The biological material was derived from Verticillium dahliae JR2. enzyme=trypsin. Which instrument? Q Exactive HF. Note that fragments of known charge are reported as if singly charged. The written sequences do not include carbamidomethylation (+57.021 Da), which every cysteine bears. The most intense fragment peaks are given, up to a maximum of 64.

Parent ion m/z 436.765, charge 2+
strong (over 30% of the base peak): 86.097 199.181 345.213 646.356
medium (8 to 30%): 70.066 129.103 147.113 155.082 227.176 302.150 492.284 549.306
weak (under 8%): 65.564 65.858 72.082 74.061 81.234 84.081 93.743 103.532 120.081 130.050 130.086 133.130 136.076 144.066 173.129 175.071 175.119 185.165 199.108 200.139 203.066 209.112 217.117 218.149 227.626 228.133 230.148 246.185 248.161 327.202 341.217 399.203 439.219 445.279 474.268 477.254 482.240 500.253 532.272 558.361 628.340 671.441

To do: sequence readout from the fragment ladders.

Precursor: m/z 436.765; charge: 2+; neutral mass: 871.515 Da.

y series read C-terminus first; origin at water plus a proton (19.018):
y1 147.113: +128.095 = K
y2 248.161: +101.048 = T
y3 345.213: +97.052 = P
y4 492.284: +147.071 = F
y5 549.306: +57.022 = G
y6 646.356: +97.050 = P
Between the last y ion and the whole peptide (MH+): 226.17 = a gap consistent with L/I + L/I

Putting the steps together: (226.17 Da)PGFPTK. This is not a full sequence.

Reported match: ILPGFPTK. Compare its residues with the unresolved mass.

226.17 = IL (calculated 226.168)
The peptide's calculated mass is 871.517 Da.

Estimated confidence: 99%
Ion assignments:
147.113  y1
248.161  y2
345.213  y3
492.284  y4
549.306  y5
646.356  y6
227.176  b2
129.103  y1-H2O
130.086  y1-NH3
230.148  y2-H2O
327.202  y3-H2O
474.268  y4-H2O
532.272  y5-NH3
628.340  y6-H2O
199.181  a2
155.082  int. PG
199.108  int. PT
302.150  int. PGF
399.203  int. PGFP
500.253  int. PGFPT
70.066  P immonium
74.061  T immonium
84.081  K-NH3 immonium
86.097  L/I immonium
120.081  F immonium